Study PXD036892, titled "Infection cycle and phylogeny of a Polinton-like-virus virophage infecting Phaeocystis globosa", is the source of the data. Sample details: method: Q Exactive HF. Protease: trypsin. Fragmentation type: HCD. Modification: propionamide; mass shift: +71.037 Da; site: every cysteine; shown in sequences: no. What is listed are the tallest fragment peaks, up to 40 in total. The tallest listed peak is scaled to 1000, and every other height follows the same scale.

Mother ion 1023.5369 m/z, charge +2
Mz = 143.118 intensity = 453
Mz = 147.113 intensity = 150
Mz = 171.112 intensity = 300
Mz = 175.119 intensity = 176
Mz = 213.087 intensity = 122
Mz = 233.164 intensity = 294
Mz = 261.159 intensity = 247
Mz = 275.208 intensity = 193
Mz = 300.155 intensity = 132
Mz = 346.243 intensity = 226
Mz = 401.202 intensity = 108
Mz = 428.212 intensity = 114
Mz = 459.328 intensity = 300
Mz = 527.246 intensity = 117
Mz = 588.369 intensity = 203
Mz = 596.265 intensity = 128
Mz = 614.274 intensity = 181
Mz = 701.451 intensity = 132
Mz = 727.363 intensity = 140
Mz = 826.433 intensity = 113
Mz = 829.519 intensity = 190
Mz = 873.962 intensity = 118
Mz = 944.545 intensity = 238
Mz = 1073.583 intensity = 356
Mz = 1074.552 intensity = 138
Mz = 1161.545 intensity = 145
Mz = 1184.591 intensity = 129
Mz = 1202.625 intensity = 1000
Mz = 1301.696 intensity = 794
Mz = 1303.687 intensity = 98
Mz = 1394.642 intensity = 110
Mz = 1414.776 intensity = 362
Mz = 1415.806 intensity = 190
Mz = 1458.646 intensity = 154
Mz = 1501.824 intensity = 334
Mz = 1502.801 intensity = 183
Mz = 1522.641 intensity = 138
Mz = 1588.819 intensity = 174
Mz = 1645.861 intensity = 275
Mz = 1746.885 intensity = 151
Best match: GLETGSSLVEEDQLELAKK, confident, 99%
Mods: none; Elemental formula: C87H148N22O34; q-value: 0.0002; Source protein: Phosphoglycerate kinase (PANT1444_LOCUS16923, A0A7S0F4H3); Protein positions: 269-287; Observed mass: 2045.059 Da
Marked peaks: 1202.63 is y10, 1301.70 is y11, 143.12 is a2, 1414.78 is y12, 1073.58 is y9, 1501.82 is y13, 459.33 is y4, 171.11 is b2, 1645.86 is y15, 944.55 is y8, 346.24 is y3, 588.37 is y5, 275.21 is y2, 829.52 is y7, 614.27 is b7-H2O, 1588.82 is y14, 1746.89 is y16, 147.11 is y1, 727.36 is b8-H2O, 300.16 is b3, 701.45 is y6, 873.96 is y16++, 527.25 is b6-H2O, 826.43 is b9-H2O, 401.20 is b4